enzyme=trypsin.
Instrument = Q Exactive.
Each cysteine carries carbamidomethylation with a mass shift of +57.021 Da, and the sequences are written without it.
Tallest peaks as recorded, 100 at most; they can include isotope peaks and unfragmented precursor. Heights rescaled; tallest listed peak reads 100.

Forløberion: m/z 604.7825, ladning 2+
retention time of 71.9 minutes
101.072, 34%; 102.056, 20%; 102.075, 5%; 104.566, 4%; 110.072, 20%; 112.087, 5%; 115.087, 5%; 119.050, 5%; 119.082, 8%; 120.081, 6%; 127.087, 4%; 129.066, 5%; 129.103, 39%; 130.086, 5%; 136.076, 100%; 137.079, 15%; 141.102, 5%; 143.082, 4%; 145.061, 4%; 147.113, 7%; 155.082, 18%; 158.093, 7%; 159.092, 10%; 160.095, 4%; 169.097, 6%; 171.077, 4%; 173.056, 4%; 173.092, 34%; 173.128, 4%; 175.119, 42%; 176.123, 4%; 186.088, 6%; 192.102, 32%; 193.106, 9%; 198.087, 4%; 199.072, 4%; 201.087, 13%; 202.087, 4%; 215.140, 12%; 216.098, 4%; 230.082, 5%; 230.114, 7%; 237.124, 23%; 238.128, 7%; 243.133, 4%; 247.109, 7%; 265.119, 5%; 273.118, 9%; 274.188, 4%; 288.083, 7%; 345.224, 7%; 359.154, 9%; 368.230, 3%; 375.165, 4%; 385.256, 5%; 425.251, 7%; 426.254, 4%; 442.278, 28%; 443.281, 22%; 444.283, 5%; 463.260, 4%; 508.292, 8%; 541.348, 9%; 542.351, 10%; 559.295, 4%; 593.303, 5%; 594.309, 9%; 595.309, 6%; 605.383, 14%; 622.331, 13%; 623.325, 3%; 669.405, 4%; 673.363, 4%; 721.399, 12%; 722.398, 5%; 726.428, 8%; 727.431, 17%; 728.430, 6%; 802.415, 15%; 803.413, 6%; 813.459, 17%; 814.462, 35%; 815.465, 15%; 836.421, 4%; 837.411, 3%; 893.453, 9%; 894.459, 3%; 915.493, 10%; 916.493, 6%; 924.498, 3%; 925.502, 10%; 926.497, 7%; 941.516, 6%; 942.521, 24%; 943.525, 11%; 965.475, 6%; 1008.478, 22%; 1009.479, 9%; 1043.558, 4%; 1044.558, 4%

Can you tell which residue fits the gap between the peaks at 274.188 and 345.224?
Gap: 71.036 | Match: alanine (A) | Residue mass: 71.037

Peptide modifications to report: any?
No, nothing to report.

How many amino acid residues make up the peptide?
Its length is 11 residues.

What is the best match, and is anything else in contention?
AEDGDVNYAVR
Estimated confidence: very high, 99%

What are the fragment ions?
175.12 [y1], 274.19 [y2], 345.22 [y3], 508.29 [y4], 622.33 [y5], 721.40 [y6], 836.42 [y7], 893.45 [y8], 1008.48 [y9], 201.09 [b2], 158.09 [y1-NH3], 173.09 [a2], 288.08 [int DGD], 102.06 [E immonium], 112.09 [R-NH3 immonium], 136.08 [Y immonium], 137.08 [Y immonium M+1], 176.12 [y1 M+1], 722.40 [y6 M+1], 894.46 [y8 M+1], 1009.48 [y9 M+1]
Probable co-eluting peptide: YTQSGQVGPLR (2+, m/z 603.32): 265.12 [b2], 385.26 [y3], 442.28 [y4], 541.35 [y5], 669.41 [y6], 726.43 [y7], 813.46 [y8], 941.52 [y9]